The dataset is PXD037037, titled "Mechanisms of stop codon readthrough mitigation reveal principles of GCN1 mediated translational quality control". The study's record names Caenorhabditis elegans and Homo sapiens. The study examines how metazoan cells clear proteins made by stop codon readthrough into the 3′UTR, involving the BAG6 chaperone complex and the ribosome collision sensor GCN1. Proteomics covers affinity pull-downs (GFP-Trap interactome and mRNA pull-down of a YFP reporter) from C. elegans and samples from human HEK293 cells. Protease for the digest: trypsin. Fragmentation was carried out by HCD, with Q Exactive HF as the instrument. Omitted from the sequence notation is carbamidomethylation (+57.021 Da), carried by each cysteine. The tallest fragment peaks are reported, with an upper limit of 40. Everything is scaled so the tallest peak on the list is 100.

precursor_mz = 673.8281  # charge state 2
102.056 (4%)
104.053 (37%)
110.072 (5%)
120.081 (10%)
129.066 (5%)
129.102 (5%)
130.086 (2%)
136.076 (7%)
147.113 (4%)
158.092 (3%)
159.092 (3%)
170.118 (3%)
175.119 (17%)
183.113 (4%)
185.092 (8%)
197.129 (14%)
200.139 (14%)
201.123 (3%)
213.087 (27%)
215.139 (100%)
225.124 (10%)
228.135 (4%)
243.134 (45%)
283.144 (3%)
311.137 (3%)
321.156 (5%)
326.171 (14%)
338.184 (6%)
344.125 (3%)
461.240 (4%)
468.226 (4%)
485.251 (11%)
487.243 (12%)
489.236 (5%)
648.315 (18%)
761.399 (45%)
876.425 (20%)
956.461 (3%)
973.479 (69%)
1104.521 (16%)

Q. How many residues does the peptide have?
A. 10 residues long.

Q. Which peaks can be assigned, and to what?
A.
- y1 +R, 175.119
- y2 +Y, 338.184
- y3 +F, 485.251
- y4 +Y, 648.315
- y5 +L, 761.399
- y6 +D, 876.425
- y7 +P, 973.479
- y7++, 487.243
- y8 +M, 1104.521
- b2 +EI, 243.134
- y1-NH3, 158.092
- y2-NH3, 321.156
- y3-NH3, 468.226
- y7-NH3, 956.461
- b2-H2O, 225.124
- a1, 102.056
- a2, 215.139
- internal PD-CO, 185.092
- internal PD, 213.087
- internal YF-CO, 283.144
- internal YF, 311.137
- internal PDL, 326.171
- internal PDLY, 489.236
- imm M, 104.053
- imm F, 120.081
- imm Y, 136.076

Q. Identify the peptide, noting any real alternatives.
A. EIMPDLYFYR
How sure: firm, 99%
Lower-ranked matches: none found

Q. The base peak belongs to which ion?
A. That peak, m/z 215.139, is a2: the first 2 residues (EI), charge 1+, minus CO.